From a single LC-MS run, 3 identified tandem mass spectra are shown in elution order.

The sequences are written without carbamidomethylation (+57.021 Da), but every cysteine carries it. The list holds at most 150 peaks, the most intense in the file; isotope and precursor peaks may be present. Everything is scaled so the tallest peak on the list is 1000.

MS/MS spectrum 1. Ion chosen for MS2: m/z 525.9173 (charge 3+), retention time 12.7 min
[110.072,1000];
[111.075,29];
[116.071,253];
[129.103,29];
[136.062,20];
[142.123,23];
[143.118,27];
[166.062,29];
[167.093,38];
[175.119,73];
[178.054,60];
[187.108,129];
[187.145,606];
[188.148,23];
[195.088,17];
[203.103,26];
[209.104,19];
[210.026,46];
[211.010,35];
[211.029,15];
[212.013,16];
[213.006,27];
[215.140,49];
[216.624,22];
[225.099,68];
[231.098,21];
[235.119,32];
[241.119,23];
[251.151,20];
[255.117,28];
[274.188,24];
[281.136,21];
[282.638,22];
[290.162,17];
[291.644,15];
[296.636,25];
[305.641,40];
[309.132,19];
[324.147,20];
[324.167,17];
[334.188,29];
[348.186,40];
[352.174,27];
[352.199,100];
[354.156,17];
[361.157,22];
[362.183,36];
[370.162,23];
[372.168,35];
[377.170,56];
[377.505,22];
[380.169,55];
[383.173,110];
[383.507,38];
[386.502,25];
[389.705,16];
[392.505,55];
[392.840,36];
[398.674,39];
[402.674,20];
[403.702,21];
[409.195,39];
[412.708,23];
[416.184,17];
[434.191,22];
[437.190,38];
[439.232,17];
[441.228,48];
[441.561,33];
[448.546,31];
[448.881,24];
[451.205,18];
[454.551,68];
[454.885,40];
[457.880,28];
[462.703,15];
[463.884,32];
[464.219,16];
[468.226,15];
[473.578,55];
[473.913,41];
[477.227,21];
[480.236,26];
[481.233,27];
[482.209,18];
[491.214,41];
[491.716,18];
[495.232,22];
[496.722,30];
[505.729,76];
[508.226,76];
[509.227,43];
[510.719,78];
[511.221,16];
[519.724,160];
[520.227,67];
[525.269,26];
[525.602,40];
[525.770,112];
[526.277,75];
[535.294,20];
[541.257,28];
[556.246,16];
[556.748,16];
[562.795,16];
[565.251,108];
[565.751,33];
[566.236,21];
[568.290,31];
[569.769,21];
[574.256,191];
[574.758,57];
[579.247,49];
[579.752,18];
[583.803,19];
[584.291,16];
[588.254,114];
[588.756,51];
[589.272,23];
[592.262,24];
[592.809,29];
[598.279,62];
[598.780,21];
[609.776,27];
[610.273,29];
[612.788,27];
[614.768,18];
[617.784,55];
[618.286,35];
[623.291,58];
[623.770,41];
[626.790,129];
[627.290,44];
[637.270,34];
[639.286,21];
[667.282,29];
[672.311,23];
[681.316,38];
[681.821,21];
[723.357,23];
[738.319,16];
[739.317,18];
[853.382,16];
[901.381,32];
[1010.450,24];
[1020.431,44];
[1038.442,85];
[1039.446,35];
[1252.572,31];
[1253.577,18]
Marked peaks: 116.07 [y1+ +P]; 187.11 [y2+ +A]; 324.17 [y3+ +H]; 495.23 [y6+ +GGG]; 623.29 [y8+ +GA]; 853.38 [y10+ +TE]; 215.14 [b2+ +TI]; 352.20 [b3+ +H]; 439.23 [b4+ +S]; 723.36 [b6+ +FH]; 362.18 [b6++]; 412.71 [b7++ +T]; 477.23 [b8++ +E]; 541.26 [b10++ +GA]; 569.77 [b11++ +G]; 598.28 [b12++ +G]; 1252.57 [b13+ +G]; 626.79 [b13++]; 334.19 [b3-H2O+]; 568.29 [b5-H2O+]; 403.70 [b7-H2O++]; 468.23 [b8-H2O++]; 589.27 [b12-H2O++]; 617.78 [b13-H2O++]; 187.15 [a2+]; 167.09 [GH-CO internal]; 195.09 [GH internal]; 203.10 [TE-CO internal]; 209.10 [HA internal]; 225.10 [HS internal]; 231.10 [TE internal]; 251.15 [IH internal]; 309.13 [GGGH internal]; 354.16 [HSF-H2O internal]; 372.17 [HSF internal]; 509.23 [HSFH internal]; 110.07 [immonium H]; 111.08 [immonium H isotope]; 188.15 [a2+ isotope]; 598.78 [b12++ isotope]; 618.29 [b13-H2O++ isotope]; 627.29 [b13++ isotope]; 1253.58 [b13+ isotope]
First choice: TIHSFHTEGAGGGHAP
Confidence in the match: confident

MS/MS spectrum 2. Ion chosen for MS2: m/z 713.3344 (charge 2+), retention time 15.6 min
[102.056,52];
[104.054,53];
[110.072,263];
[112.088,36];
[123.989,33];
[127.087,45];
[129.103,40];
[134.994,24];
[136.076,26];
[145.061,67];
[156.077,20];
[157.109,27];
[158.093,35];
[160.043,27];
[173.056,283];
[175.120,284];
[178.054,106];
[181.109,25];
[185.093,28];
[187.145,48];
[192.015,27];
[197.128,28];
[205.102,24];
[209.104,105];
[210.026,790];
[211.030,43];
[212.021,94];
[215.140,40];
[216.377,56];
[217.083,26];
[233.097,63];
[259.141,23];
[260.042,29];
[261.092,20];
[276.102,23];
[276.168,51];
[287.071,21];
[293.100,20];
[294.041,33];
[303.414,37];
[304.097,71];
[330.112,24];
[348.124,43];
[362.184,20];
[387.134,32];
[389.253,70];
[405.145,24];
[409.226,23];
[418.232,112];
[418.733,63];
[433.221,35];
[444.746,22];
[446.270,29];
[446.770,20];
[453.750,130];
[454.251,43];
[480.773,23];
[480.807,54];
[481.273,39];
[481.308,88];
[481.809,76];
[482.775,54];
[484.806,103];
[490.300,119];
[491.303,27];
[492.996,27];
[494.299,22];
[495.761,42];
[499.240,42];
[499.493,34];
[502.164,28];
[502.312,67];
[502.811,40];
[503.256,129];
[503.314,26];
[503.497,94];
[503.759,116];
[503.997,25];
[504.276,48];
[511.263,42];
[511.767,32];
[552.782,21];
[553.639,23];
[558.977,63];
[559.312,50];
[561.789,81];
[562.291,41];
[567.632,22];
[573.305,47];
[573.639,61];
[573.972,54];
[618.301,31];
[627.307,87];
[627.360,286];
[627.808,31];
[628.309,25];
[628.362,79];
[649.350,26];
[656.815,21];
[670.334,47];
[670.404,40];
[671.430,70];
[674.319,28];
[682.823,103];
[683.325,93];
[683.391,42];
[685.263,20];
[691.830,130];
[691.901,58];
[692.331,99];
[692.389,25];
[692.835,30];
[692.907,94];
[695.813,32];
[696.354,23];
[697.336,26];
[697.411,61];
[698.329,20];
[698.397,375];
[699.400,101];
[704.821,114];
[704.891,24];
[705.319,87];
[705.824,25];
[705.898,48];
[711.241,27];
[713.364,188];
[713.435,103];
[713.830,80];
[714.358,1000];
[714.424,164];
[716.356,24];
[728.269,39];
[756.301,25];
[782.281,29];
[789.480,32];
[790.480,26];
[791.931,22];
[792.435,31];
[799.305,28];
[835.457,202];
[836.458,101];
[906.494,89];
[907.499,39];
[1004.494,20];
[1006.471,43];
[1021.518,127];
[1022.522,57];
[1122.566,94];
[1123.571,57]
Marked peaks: 175.12 [y1+ +R]; 276.17 [y2+ +T]; 389.25 [y3+ +L]; 490.30 [y4+ +T]; 627.36 [y5+ +H]; 698.40 [y6+ +A]; 835.46 [y7+ +H]; 418.23 [y7++]; 906.49 [y8+ +A]; 453.75 [y8++]; 1021.52 [y9+ +D]; 511.26 [y9++]; 1122.57 [y10+ +T]; 561.79 [y10++]; 627.31 [y11++ +M]; 173.06 [b1+ +[+43.0058]-E]; 304.10 [b2+ +M]; 405.15 [b3+ +T]; 728.27 [b6+ +DAH]; 799.31 [b7+ +A]; 157.11 [y1-H2O+]; 158.09 [y1-NH3+]; 259.14 [y2-NH3+]; 409.23 [y7-H2O++]; 444.75 [y8-H2O++]; 1004.49 [y9-NH3+]; 552.78 [y10-H2O++]; 618.30 [y11-H2O++]; 387.13 [b3-H2O+]; 502.16 [b4-H2O+]; 145.06 [a1+]; 276.10 [a2+]; 704.82 [parent-NH3++]; 181.11 [AH-CO internal]; 187.15 [TL-CO internal]; 197.13 [TL-H2O internal]; 205.10 [MT-CO internal]; 209.10 [AH internal]; 215.14 [TL internal]; 217.08 [TD internal]; 233.10 [MT internal]; 330.11 [MTD-H2O internal]; 348.12 [MTD internal]; 102.06 [immonium E]; 104.05 [immonium M]; 110.07 [immonium H]; 112.09 [immonium R-NH3]; 418.73 [y7++ isotope]; 454.25 [y8++ isotope]; 491.30 [y4+ isotope]; 511.77 [y9++ isotope]; 562.29 [y10++ isotope]; 627.81 [y11++ isotope]; 628.31 [y11++ 2nd isotope]; 628.36 [y5+ isotope]; 699.40 [y6+ isotope]; 705.32 [parent-NH3++ isotope]; 705.82 [parent-NH3++ 2nd isotope]; 836.46 [y7+ isotope]; 907.50 [y8+ isotope]; 1022.52 [y9+ isotope]; 1123.57 [y10+ isotope]
First choice: [+43.0058]-EMTDAHAHTLTR
Confidence in the match: fairly confident

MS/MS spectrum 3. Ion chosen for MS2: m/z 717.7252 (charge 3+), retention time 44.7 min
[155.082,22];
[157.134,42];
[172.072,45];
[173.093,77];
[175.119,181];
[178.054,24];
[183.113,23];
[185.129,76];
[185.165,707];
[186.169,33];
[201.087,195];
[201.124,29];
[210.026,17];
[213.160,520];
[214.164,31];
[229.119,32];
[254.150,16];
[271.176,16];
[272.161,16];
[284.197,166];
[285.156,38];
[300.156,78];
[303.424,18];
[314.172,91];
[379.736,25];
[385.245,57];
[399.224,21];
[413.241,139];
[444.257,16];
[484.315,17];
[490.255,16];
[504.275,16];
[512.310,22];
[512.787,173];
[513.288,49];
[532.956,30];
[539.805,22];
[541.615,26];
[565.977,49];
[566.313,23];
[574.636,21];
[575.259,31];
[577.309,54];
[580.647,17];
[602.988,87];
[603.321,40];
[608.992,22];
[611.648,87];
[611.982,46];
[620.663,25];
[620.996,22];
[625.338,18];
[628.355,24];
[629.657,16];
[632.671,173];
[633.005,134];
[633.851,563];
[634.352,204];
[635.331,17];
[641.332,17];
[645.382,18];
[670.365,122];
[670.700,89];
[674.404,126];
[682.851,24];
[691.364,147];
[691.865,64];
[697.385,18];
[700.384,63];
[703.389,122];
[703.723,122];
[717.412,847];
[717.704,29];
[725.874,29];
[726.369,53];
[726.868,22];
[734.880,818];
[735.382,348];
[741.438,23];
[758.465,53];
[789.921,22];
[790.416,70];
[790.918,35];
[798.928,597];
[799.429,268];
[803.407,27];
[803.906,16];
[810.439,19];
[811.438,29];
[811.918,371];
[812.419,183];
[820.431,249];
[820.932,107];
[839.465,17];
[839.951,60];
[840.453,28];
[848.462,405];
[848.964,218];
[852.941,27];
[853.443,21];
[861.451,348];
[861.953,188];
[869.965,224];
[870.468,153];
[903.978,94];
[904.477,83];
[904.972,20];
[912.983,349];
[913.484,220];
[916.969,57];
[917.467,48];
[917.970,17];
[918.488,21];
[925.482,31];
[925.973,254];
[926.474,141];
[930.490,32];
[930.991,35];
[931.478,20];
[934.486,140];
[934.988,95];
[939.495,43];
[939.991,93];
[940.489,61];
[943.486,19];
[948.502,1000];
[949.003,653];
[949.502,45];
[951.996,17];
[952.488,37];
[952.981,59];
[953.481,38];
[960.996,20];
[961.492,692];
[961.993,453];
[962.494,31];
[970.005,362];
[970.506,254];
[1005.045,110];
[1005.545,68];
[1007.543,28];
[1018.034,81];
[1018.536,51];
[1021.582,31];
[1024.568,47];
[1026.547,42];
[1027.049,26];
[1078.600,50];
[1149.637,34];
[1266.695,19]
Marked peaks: 175.12 [y1+ +R]; 645.38 [y5+]; 758.47 [y6+ +L]; 379.74 [y6++]; 444.26 [y7++ +E]; 1024.57 [y8+ +H]; 512.79 [y8++]; 577.31 [y9++ +E]; 1266.70 [y10+ +L]; 633.85 [y10++]; 691.36 [y11++ +D]; 734.88 [y12++ +S]; 820.43 [y13++ +K[+43.0058]]; 869.97 [y14++ +V]; 934.49 [y15++ +E]; 970.01 [y16++ +A]; 1026.55 [y17++ +L]; 213.16 [b2+ +VL]; 284.20 [b3+ +A]; 413.24 [b4+ +E]; 512.31 [b5+ +V]; 628.36 [y5-NH3+]; 741.44 [y6-NH3+]; 1007.54 [y8-NH3+]; 504.28 [y8-NH3++]; 625.34 [y10-NH3++]; 682.85 [y11-NH3++]; 725.87 [y12-H2O++]; 726.37 [y12-NH3++]; 811.92 [y13-NH3++]; 861.45 [y14-NH3++]; 925.48 [y15-H2O++]; 925.97 [y15-NH3++]; 961.00 [y16-H2O++]; 961.49 [y16-NH3++]; 1018.03 [y17-NH3++]; 185.17 [a2+]; 385.25 [a4+]; 484.32 [a5+]; 157.13 [LA-CO internal]; 173.09 [AE-CO internal]; 183.11 [LS-H2O internal]; 185.13 [LA internal]; 201.09 [AE internal]; 201.12 [LS internal]; 229.12 [EV internal]; 271.18 [VK[+43.0058] internal]; 300.16 [AEV internal]; 314.17 [LAE internal]; 186.17 [a2+ isotope]; 214.16 [b2+ isotope]; 513.29 [y8++ isotope]; 634.35 [y10++ isotope]; 691.87 [y11++ isotope]; 726.87 [y12-NH3++ isotope]; 735.38 [y12++ isotope]; 812.42 [y13-NH3++ isotope]; 820.93 [y13++ isotope]; 861.95 [y14-NH3++ isotope]; 870.47 [y14++ isotope]; 926.47 [y15-NH3++ isotope]; 934.99 [y15++ isotope]; 961.99 [y16-NH3++ isotope]; 962.49 [y16-NH3++ 2nd isotope]; 970.51 [y16++ isotope]; 1018.54 [y17-NH3++ isotope]; 1027.05 [y17++ isotope]
First choice: VLAEVK[+43.0058]SDLEHELSVQRR
Confidence in the match: fairly confident

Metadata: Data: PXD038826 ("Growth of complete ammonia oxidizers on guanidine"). Species: Candidatus Nitrospira inopinata. Protease: trypsin. Acquisition details: instrument Q Exactive HF, fragmentation HCD.